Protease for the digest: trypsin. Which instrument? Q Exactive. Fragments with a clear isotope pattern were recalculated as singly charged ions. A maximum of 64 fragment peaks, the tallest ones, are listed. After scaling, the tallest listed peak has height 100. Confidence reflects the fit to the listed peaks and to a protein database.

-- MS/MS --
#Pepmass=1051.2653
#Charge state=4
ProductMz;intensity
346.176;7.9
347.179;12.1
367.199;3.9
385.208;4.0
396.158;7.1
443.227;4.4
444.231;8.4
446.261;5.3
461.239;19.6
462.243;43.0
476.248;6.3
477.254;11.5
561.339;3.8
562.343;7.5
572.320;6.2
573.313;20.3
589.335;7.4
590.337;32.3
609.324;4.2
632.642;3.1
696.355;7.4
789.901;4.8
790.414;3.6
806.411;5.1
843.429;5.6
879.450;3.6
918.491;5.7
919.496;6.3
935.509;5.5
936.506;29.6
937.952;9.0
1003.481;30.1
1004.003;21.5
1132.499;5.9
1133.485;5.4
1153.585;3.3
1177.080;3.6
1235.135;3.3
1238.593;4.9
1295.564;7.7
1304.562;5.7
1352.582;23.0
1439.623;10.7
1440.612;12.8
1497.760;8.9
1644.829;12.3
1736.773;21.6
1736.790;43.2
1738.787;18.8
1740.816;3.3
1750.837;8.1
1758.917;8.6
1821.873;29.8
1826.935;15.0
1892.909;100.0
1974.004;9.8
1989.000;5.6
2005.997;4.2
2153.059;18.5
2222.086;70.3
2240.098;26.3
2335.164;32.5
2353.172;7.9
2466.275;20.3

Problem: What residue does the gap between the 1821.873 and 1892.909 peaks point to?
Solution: Taking the difference yields 71.036, in agreement with alanine (A), residue mass 71.037.

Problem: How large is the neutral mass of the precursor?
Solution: The calculation (m/z − 1.00728) × 4 returns 4201.032 Da.

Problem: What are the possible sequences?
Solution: TM(ox)FPGFIEPHQHAIQAAIFSILPSISGYEC(cam)FSYAEVK
Assignment confidence: probable, 95%
Not ruled out: none

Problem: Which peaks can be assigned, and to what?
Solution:
| m/z | ion |
|---|---|
| 385.208 | int. PSIS |
| 396.158 | b(3) |
| 446.261 | y(4) |
| 609.324 | y(5) |
| 696.355 | y(6) |
| 843.429 | y(7) |
| 937.952 | b(17)-H2O^2 |
| 1132.499 | y(9) |
| 1177.080 | b(21)^2 |
| 1295.564 | y(10) |
| 1352.582 | y(11) |
| 1439.623 | y(12) |
| 1736.790 | y(15) |
| 1750.837 | b(15) |
| 1821.873 | b(16) |
| 1892.909 | b(17) |
| 2005.997 | b(18) |
| 2153.059 | b(19) |
| 2222.086 | b(20)-H2O |
| 2240.098 | b(20) |
| 2335.164 | b(21)-H2O |
| 2353.172 | b(21) |
| 2466.275 | b(22) |